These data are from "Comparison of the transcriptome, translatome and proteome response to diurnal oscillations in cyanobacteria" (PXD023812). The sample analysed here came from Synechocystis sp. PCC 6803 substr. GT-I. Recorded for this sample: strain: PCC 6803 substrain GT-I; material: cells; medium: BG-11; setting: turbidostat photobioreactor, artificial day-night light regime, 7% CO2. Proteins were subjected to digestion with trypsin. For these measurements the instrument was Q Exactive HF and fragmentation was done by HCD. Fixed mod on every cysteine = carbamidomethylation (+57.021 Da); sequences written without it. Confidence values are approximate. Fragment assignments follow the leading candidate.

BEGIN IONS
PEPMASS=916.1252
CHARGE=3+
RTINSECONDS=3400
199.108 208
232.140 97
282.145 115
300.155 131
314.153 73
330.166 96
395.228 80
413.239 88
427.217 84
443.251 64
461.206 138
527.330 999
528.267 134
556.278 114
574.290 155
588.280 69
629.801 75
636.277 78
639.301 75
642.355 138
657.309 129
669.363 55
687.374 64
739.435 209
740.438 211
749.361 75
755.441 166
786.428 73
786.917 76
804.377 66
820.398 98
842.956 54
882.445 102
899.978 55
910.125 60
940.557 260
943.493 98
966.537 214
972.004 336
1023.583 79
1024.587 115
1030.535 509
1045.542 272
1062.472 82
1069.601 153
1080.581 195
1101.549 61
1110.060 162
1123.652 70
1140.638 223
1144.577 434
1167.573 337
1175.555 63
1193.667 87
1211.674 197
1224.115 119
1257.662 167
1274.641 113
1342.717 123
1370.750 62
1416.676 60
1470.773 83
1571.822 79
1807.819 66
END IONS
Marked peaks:
| m/z | ion |
|---|---|
| 232.140 | y2+ +GR |
| 527.330 | y5+ +PVV |
| 642.355 | y6+ +D |
| 755.441 | y7+ +L |
| 940.557 | y9+ +GK |
| 1069.601 | y10+ +E |
| 1140.638 | y11+ +A |
| 1211.674 | y12+ +A |
| 1342.717 | y13+ +M |
| 1470.773 | y14+ +Q |
| 1571.822 | y15+ +T |
| 842.956 | y16++ +L |
| 899.978 | y17++ +N |
| 943.493 | y18++ +S |
| 972.004 | y19++ +G |
| 1045.542 | y20++ +F |
| 1110.060 | y21++ +E |
| 1167.573 | y22++ +D |
| 1224.115 | y23++ +L |
| 1274.641 | y24++ +T |
| 882.445 | y25+++ +P |
| 199.108 | b2+ +TP |
| 300.155 | b3+ +T |
| 413.239 | b4+ +L |
| 528.267 | b5+ +D |
| 657.309 | b6+ +E |
| 804.377 | b7+ +F |
| 1062.472 | b10+ +GSN |
| 1175.555 | b11+ +L |
| 1193.667 | y12-H2O+ |
| 1101.549 | y21-NH3++ |
| 282.145 | b3-H2O+ |
| 395.228 | b4-H2O+ |
| 639.301 | b6-H2O+ |
| 910.125 | precursor-H2O+++ |
| 330.166 | internal TLD |
| 427.217 | internal PTLD |
Shortlist: {"TPTLDEFGSNLTQMAAEGKLDPVVGR": "99%"}
Formula: C118H192N32O41S
Mass error: -3.8 ppm
Intensity explained: 61%
Bond coverage: 21 of 25
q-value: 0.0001
Measured neutral mass: 2745.354 Da
Residues the ladder does not order: G18-K19, P22-V24, G25-R26
Looks chimeric with: MTVELINPIAIEQGM[+15.9949]R, 2+, precursor 915.98. Ions: b4+ 461.206, b5+ 574.290, y5+ 636.277, b6+ 687.374, y6+ 749.361, y7+ 820.398, y9+ 1030.535, y10+ 1144.577, y11+ 1257.662, y12+ 1370.750